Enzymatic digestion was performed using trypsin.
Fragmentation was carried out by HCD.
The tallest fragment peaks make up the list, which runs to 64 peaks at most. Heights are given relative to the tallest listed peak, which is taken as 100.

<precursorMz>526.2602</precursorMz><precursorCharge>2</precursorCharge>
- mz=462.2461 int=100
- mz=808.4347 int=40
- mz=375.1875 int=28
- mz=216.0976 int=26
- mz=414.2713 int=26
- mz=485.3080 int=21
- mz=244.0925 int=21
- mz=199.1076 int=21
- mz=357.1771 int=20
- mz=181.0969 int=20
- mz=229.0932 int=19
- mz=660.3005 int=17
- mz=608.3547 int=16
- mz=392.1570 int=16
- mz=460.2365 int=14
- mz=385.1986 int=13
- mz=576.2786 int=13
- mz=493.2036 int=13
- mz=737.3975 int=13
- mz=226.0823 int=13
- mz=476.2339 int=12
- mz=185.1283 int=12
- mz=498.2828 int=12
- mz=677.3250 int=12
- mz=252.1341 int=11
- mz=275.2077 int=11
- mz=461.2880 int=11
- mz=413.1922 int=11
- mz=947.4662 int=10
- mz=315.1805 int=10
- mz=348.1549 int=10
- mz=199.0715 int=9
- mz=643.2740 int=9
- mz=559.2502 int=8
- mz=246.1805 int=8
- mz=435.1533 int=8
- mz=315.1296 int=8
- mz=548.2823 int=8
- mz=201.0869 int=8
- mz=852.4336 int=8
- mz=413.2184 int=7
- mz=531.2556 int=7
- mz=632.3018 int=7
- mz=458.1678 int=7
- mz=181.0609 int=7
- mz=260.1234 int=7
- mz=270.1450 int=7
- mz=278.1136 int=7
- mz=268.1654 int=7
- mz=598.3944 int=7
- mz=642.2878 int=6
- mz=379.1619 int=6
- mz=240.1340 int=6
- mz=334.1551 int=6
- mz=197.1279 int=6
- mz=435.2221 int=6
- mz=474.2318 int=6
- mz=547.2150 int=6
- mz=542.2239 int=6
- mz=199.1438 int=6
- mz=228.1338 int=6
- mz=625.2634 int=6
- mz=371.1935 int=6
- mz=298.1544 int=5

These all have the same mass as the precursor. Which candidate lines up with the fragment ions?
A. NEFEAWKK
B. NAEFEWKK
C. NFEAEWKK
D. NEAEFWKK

Candidate D. Per candidate, the matched b and y ions number 4 for A, 4 for B, 2 for C and 7 for D.

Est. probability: 90%
Peak labels: 216.0976: a2 | 226.0823: b2-H2O | 244.0925: b2 | 275.2077: y2 | 315.1296: b3 | 348.1549: int AEF | 460.2365: y7-H2O^2+ | 461.2880: y3 | 462.2461: int FWK | 608.3547: y4 | 737.3975: y5 | 808.4347: y6